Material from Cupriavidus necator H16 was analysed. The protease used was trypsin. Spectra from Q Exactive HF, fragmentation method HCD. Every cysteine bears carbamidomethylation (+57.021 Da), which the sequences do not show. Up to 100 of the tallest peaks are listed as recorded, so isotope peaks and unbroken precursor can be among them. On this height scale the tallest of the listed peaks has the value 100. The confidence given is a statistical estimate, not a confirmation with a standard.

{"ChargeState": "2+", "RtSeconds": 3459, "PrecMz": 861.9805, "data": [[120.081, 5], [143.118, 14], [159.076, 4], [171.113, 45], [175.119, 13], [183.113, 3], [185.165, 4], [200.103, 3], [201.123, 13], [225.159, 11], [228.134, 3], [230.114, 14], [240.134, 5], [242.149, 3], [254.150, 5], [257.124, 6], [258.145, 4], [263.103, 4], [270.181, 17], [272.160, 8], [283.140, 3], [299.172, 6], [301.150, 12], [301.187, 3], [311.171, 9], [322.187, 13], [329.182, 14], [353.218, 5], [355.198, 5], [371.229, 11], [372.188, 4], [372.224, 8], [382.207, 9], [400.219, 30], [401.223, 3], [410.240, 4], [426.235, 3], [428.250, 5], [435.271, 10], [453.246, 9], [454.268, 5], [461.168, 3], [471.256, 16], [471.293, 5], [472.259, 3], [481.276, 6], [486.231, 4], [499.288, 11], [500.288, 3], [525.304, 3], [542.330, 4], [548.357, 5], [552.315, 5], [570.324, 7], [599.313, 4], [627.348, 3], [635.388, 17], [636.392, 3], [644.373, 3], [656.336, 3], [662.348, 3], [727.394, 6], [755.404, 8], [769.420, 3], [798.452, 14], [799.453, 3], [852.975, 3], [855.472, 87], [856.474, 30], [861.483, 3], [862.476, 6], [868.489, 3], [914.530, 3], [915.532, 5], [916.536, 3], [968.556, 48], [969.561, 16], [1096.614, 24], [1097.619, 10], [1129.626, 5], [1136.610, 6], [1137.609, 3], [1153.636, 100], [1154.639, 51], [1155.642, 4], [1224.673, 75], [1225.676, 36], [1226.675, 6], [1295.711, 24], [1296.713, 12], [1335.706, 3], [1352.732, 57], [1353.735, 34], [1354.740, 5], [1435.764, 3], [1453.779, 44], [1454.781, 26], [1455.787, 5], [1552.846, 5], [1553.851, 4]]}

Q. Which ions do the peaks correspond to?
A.
immonium F 120.081
a2 143.118
int TG 159.076
b2 171.113
y1 175.119
int VT-H2O 183.113
int GAA 200.103
int VT 201.123
int TGA 230.114
int VTG-H2O 240.134
int QI 242.149
int AVT-H2O 254.150
int AGQ 257.124
int VTG 258.145
b3 270.181
int AVT 272.160
int GQI 299.172
int TGAA 301.150
y2 322.187
int AVTG 329.182
b4-H2O 353.218
b4 371.229
b5-H2O 410.240
b5 428.250
y3 435.271
a6 471.293
b6-H2O 481.276
b6 499.288
b6 13C 500.288
a7 542.330
y4 548.357
b7-H2O 552.315
b7 570.324
b8 627.348
y5 635.388
y5 13C 636.392
y14(2+) 727.394
b9 755.404
y6 798.452
y6 13C 799.453
precursor-H2O(2+) 852.975
y7 855.472
y7 13C 856.474
b10 868.489
y8 968.556
y8 13C 969.561
y9 1096.614
y9 13C 1097.619
y10-NH3 1136.610
y10-NH3 13C 1137.609
y10 1153.636
y10 13C 1154.639
y10 13C2 1155.642
y11 1224.673
y11 13C 1225.676
y11 13C2 1226.675
y12 1295.711
y12 13C 1296.713
y13-NH3 1335.706
y13 1352.732
y13 13C 1353.735
y13 13C2 1354.740
y14-H2O 1435.764
y14 1453.779
y14 13C 1454.781
y14 13C2 1455.787
y15 1552.846
y15 13C 1553.851

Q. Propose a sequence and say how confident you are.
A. VAVTGAAGQIGYSLLFR, probability 0.99

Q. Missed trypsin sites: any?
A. None present.

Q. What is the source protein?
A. Malate dehydrogenase (mdh, Q0K8F5), residues 8 to 24.

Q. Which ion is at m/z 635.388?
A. m/z: 635.388 | Ion: y5 | Description: the last 5 residues (SLLFR), charge 1+